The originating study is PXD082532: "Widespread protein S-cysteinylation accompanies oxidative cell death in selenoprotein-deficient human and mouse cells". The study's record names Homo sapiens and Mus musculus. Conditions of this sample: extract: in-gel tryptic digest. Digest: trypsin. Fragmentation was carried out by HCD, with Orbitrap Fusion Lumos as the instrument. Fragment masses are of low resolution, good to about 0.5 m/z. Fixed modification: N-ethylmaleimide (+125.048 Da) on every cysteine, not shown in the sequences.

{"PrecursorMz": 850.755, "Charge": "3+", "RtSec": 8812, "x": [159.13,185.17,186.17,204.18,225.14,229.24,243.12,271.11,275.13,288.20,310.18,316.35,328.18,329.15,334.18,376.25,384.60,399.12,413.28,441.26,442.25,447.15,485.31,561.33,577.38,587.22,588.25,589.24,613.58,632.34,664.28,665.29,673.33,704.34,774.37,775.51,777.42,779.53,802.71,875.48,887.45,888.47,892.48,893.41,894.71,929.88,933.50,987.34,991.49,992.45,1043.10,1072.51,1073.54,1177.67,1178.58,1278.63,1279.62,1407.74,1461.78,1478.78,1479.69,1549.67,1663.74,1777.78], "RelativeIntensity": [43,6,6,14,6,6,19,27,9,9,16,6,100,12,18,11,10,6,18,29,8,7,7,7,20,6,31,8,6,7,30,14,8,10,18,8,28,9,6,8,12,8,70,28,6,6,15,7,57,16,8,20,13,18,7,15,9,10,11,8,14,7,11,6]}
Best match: (+42.01)-DLGIFWLNAAETWVDISSNTAGK, moderate
Marked peaks:
m/z 204.18: y2
m/z 275.13: y3
m/z 376.25: y4
m/z 577.38: y6
m/z 664.28: y7
m/z 777.42: y8
m/z 892.48: y9
m/z 991.49: y10
m/z 1177.67: y11
m/z 1278.63: y12
m/z 1407.74: y13
m/z 704.34: y13 2+
m/z 1478.78: y14
m/z 1549.67: y15
m/z 1663.74: y16
m/z 271.11: b2
m/z 328.18: b3
m/z 441.26: b4
m/z 588.25: b5
m/z 774.37: b6
m/z 1072.51: b9
m/z 987.34: b17 2+
m/z 875.48: y9-NH3
m/z 310.18: b3-H2O
m/z 243.12: a2
m/z 413.28: a4
m/z 887.45: b7 or b15 2+
m/z 159.13: immonium W
m/z 442.25: b4 13C
m/z 665.29: y7 13C
m/z 893.41: y9 13C
m/z 992.45: y10 13C
m/z 1073.54: b9 13C
m/z 1178.58: y11 13C
m/z 1279.62: y12 13C